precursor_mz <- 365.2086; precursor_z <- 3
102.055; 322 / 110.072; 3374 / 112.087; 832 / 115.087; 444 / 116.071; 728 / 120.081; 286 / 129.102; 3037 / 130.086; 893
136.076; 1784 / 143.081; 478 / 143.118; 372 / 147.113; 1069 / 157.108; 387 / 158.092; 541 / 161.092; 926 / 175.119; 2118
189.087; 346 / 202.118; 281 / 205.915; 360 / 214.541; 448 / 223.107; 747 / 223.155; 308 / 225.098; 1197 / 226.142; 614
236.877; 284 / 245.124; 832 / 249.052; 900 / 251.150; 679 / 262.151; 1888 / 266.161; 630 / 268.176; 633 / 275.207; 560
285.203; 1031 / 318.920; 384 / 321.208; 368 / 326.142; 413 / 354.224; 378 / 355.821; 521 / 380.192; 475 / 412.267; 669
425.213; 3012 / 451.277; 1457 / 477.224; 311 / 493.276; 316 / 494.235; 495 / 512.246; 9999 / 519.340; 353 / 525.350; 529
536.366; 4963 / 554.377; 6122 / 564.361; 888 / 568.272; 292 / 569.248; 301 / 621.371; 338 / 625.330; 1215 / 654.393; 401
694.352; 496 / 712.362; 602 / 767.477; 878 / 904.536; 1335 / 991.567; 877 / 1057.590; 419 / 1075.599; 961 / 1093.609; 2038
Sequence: RKPSLSYSR
Probability: 99%
Modifications: none; Calculated mass: 1092.6040 Da; Precursor mass error: -0.0 ppm; Matched intensity: 43%; Bonds covered: 7 of 8; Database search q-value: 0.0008; Residues the ladder does not order: R1-K2
Labelled peaks: immonium R-NH3 at 112.087; immonium Y at 136.076; y1-H2O at 157.108; y1-NH3 at 158.092; y1 at 175.119; b4-H2O++ at 226.142; y2-NH3 at 245.124; y2 at 262.151; b2-NH3 at 268.176; b2 at 285.203; y3 at 425.213; b4-H2O at 451.277; y4-H2O at 494.235; y4 at 512.246; b5-H2O at 564.361; y5 at 625.330; y6-H2O at 694.352; y6 at 712.362; prec at 1093.609

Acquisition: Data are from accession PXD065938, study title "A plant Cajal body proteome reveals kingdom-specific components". Sample species: Nicotiana benthamiana. Sample conditions: material: leaf; extract: streptavidin-enriched biotinylated proteins; treatment: biotin labelling; method: Q Exactive HF, top7; pooled peak list. Proteins were digested with trypsin. The software merged each recognised isotope cluster into one peak at charge 1.